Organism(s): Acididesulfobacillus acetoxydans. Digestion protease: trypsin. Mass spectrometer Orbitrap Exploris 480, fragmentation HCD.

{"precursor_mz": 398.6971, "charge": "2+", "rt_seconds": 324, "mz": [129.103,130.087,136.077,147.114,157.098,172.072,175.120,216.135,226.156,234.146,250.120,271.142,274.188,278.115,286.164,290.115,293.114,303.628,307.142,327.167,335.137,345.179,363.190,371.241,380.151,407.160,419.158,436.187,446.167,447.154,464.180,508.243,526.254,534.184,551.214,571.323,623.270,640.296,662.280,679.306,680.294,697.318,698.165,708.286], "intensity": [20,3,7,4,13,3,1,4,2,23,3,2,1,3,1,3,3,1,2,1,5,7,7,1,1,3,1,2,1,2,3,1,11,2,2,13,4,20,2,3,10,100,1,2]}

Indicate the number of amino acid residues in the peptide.
7 residues in total.

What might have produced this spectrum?
VGNYESK (confident, 99%)

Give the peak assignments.
129.103 = a2; 130.087 = y1-NH3; 136.077 = immonium Y; 147.114 = y1; 157.098 = b2; 172.072 = int. GN; 216.135 = y2-H2O; 234.146 = y2; 250.120 = int. NY-CO; 271.142 = b3; 278.115 = int. NY; 293.114 = int. YE; 335.137 = int. GNY; 345.179 = y3-H2O; 363.190 = y3; 407.160 = int. NYE; 464.180 = int. GNYE; 508.243 = y4-H2O; 526.254 = y4; 623.270 = y5-NH3; 640.296 = y5; 679.306 = y6-H2O; 680.294 = y6-NH3; 697.318 = y6